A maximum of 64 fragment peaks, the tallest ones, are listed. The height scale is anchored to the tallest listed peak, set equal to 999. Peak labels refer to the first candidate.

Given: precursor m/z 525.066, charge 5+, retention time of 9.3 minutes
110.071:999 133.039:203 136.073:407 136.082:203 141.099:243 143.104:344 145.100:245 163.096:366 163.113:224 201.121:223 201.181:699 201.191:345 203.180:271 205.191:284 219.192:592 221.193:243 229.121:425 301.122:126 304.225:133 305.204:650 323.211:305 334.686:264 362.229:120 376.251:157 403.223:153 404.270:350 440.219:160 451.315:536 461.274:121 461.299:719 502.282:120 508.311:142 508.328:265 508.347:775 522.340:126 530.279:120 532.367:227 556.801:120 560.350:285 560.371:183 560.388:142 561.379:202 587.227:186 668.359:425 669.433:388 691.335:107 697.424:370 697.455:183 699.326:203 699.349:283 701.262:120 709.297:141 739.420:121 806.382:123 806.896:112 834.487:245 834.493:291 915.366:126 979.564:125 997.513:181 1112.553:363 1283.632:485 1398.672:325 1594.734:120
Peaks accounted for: 451.315 is y_1+ | 508.347 is y_2+ | 668.359 is y_3+ | 334.686 is y_3++ | 739.420 is y_4+ | 404.270 is b_1+ | 461.299 is b_2+ | 560.371 is b_3+ | 697.424 is b_4+ | 834.487 is b_5+ | 997.513 is b_6+ | 1112.553 is b_7+ | 556.801 is b_7++ | 1283.632 is b_9+ | 699.349 is b_10++ | 806.382 is b_12++ | 440.219 is y_6-H2O++ | 979.564 is b_6-H2O+ | 1594.734 is b_12-NH3+ | 532.367 is a_3+ | 669.433 is a_4+ | 201.121 is int. DL-CO | 229.121 is int. DL | 301.122 is int. HY | 110.071 is immonium H | 133.039 is immonium C(cam) | 136.073 is immonium Y | 806.896 is b_12++ isotope
Potential peptides:
1) (itraq8)-VGVHHYDGNNVDLGTAC(cam)GK(itraq8) (99%)
Modifications: an iTRAQ 8-plex tag on the N-terminus, carbamidomethylation on C17 and an iTRAQ 8-plex tag on K19; Elemental formula: C98[13C]14H177N33[15N]2O35S; Calculated mass: 2620.3277 Da; Intensity explained: 51%

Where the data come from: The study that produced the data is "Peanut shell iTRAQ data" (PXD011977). The sample comes from Arachis hypogaea. The sample: run type: fraction series; material: shell; extract: high-pH reversed-phase peptide fraction; itraq channels: mixed treatment conditions. The protease here was trypsin. Spectrometer: TripleTOF 5600.